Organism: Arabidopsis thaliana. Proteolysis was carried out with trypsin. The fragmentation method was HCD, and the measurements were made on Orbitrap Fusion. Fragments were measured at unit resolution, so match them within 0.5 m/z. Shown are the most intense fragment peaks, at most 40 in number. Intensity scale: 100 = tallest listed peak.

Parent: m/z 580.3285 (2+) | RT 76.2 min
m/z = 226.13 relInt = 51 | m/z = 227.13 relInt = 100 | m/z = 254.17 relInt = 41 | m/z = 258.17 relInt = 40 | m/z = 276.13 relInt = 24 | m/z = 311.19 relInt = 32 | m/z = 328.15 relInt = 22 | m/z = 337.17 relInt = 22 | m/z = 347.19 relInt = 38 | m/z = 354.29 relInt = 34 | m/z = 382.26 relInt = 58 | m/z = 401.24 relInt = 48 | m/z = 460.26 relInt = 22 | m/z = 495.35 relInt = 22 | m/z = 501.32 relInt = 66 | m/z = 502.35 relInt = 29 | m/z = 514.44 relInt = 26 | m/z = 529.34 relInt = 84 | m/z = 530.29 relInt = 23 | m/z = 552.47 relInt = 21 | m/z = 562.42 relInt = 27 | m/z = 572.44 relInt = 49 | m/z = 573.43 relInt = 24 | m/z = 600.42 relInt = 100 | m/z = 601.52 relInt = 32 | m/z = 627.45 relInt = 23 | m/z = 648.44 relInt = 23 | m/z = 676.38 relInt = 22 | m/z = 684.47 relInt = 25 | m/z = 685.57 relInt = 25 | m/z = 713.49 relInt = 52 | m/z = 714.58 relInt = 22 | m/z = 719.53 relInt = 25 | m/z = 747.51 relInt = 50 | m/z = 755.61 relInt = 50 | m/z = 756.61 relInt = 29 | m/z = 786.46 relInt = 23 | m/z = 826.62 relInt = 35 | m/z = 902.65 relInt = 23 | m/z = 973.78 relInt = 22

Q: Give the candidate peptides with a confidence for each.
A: LIFPGVGAFAPA (0.99)

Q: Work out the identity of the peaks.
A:
258.17,y3 +APA
786.46,y9
227.13,b2 +LI
627.45,b6
684.47,b7 +G
755.61,b8 +A
902.65,b9 +F
973.78,b10 +A
756.61,b8 13C

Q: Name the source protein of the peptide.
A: Imidazole glycerol phosphate synthase hisHF, chloroplastic (HISN4, Q9SZ30), residues 103 to 114; the same sequence is also encoded elsewhere (other genes: 1).

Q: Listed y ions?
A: y3 and y9.

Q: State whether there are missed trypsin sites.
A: Zero.

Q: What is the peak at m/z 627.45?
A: The peak at m/z 627.45 is b6: the first 6 residues (LIFPGV), charge 1+.